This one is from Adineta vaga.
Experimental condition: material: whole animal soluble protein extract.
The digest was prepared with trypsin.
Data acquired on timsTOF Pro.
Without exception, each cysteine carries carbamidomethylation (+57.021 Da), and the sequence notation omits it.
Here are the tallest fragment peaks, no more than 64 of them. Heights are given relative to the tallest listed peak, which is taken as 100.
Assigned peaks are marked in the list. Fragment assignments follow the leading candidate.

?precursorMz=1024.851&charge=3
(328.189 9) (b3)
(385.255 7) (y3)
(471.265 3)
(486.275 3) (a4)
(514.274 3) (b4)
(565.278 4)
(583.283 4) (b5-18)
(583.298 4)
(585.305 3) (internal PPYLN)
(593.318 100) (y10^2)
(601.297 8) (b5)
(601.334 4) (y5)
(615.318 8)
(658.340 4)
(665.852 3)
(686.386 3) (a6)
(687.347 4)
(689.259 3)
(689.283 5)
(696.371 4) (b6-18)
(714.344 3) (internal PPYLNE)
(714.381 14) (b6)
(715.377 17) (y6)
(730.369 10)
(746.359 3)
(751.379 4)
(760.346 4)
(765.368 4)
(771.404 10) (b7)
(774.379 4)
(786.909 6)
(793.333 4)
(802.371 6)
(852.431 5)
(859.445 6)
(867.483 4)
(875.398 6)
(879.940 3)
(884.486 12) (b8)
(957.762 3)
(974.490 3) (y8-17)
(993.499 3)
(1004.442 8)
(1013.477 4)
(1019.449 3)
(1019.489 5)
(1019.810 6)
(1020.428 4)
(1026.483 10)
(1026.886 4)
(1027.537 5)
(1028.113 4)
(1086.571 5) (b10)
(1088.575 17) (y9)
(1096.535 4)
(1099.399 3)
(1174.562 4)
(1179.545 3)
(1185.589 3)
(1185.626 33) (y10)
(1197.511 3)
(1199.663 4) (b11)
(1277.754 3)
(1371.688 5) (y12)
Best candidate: VDIWSLGIMAIEMIEGEPPYLNESPLR
How sure: 0.99
Lower-ranked matches: none close
Modifications: none | Elemental formula: C139H218N32O42S2 | Calculated monoisotopic mass: 3071.5348 Da | Share of listed intensity explained: 59% | Backbone bonds with an ion: 14 of 26 | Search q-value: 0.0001 | Order not fixed by the main ion series: V1-I3, M9-A10, E12-E15, G16-E17, P19-L21, E23-S24, P25-R27